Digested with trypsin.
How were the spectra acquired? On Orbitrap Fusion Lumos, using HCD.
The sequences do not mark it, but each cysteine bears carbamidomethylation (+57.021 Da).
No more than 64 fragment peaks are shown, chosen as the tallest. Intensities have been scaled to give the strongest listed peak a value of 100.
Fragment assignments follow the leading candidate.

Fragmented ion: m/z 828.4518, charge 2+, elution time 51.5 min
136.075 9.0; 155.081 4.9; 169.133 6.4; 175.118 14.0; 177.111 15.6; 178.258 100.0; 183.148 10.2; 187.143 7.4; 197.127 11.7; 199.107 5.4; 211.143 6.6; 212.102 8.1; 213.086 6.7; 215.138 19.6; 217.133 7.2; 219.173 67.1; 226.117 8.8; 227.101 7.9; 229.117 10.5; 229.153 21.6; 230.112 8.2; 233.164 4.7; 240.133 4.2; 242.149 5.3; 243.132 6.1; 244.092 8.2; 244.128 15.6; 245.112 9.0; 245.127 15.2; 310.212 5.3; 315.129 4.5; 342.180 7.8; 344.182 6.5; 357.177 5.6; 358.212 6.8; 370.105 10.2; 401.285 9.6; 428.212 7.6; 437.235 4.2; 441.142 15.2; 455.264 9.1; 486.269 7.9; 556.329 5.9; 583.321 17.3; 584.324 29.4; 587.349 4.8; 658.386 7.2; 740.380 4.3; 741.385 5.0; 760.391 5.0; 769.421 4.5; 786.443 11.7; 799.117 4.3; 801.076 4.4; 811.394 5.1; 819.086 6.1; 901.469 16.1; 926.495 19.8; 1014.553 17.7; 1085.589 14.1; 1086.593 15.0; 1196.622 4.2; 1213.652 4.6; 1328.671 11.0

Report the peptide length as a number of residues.
Its length is 15 residues.

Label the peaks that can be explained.
175.118 [y1]; 187.143 [a2]; 197.127 [b2-H2O]; 215.138 [b2]; 310.212 [b3-H2O]; 315.129 [internal DQA]; 357.177 [internal LDQ]; 401.285 [y3]; 428.212 [internal LDQA]; 587.349 [y5]; 658.386 [y6]; 769.421 [y7-NH3]; 786.443 [y7]; 901.469 [y8]; 1014.553 [y9]; 1085.589 [y10]; 1086.593 [y10 isotope]; 1196.622 [y11-NH3]; 1213.652 [y11]; 1328.671 [y12]

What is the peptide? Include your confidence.
LTLDQALDQAADLLR (very high, 99%)

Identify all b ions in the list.
b2.

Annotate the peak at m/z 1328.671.
For m/z 1328.671, the assignment is y12: the last 12 residues (DQALDQAADLLR), charge 1+.

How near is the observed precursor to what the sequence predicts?
Taking 828.4518 as the calculated m/z, the error equals 0.0 ppm.